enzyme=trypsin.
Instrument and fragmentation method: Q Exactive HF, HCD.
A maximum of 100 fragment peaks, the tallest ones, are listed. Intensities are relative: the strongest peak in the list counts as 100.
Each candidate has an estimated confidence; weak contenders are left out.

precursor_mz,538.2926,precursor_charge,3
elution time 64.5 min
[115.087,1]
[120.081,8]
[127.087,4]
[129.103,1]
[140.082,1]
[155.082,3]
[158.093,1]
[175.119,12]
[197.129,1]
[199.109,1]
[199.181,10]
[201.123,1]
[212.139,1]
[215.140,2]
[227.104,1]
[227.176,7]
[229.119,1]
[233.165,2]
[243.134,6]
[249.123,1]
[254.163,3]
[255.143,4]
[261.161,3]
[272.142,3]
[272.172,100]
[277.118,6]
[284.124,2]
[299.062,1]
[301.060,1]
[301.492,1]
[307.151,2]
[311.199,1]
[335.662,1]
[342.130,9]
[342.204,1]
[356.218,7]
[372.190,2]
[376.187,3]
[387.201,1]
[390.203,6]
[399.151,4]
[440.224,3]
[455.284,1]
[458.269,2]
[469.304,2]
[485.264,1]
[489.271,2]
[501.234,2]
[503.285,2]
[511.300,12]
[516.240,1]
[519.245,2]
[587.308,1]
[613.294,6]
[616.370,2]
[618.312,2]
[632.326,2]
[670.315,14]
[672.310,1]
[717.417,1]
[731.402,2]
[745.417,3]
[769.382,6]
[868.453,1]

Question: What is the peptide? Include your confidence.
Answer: {"LLELFEVVGPEDPR": "confident"}

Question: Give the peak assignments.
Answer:
y2: 272.172
y6: 670.315
y1: 175.119
a2: 199.181
PED internal: 342.130
F immonium: 120.081
b3: 356.218
b2: 227.176
FE internal: 277.118
LE internal: 243.134
y5: 613.294
y7: 769.382
ELF internal: 390.203
y2-NH3: 255.143
GP-CO internal: 127.087
GPED internal: 399.151
GP internal: 155.082
b6: 745.417
y2-H2O: 254.163
LF internal: 261.161
y7-H2O 2+: 376.187
LE-CO internal: 215.140
ELFE internal: 519.245
LF-CO internal: 233.165
y5 2+: 307.151
LELF internal: 503.285
b4: 469.304
ELF-H2O internal: 372.190
LFEV internal: 489.271
b5: 616.370
GPE internal: 284.124
PE internal: 227.104
y1-NH3: 158.093
y4: 516.240
FE-CO internal: 249.123
PE-CO internal: 199.109
EV internal: 229.119
y6 2+: 335.662
a6: 717.417
EV-CO internal: 201.123
y3: 387.201
y8: 868.453